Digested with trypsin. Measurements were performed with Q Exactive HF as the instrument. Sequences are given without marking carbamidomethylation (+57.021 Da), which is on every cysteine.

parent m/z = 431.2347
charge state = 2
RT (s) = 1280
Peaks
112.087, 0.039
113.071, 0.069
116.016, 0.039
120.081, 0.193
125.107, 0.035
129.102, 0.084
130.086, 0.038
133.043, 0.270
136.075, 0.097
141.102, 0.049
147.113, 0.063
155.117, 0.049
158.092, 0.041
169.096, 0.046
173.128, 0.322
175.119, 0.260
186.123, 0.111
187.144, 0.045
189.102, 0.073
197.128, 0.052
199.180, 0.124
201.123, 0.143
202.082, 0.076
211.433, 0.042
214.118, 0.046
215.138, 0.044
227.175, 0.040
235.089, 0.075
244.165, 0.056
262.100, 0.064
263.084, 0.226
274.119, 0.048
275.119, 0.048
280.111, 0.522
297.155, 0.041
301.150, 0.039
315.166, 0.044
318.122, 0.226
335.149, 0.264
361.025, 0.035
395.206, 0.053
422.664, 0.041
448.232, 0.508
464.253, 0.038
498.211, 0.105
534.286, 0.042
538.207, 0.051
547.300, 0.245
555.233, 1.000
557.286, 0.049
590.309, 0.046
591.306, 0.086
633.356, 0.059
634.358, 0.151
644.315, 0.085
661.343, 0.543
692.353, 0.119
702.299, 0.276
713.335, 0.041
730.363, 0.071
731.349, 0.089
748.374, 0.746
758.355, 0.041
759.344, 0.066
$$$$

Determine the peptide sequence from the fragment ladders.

The uncharged mass of the precursor at m/z 431.2347 (2+) is 860.455 Da.

y ladder, read from the C-terminal end, beginning with water plus a proton (19.018):
y1 175.119: +156.101 = R
y2 335.149: +160.030 = C(+57.02)
y3 448.232: +113.083 = L/I
y4 547.300: +99.068 = V
y5 661.343: +114.043 = N
y6 748.374: +87.031 = S
From the last y ion to the whole peptide (MH+): 113.09 = L/I

Starting from a proton (1.007), the b series reads from the N-terminus:
b2 201.123: +200.116 = a gap, perhaps L/I + S, or T + V
b3 315.166: +114.043 = N

Sequence matched: LSNVICR (theoretical mass 860.454 Da). These steps cannot tell L from I.

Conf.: 0.99
Identified fragments: 175.119 y(1) | 335.149 y(2) | 448.232 y(3) | 547.300 y(4) | 661.343 y(5) | 748.374 y(6) | 201.123 b(2) | 315.166 b(3) | 158.092 y(1)-NH3 | 318.122 y(2)-NH3 | 644.315 y(5)-NH3 | 730.363 y(6)-H2O | 731.349 y(6)-NH3 | 297.155 b(3)-H2O | 173.128 a(2) | 186.123 int(NV-CO) | 202.082 int(SN) | 214.118 int(NV) | 274.119 int(IC) | 301.150 int(SNV) | 112.087 immonium R-NH3 | 133.043 immonium C(cam)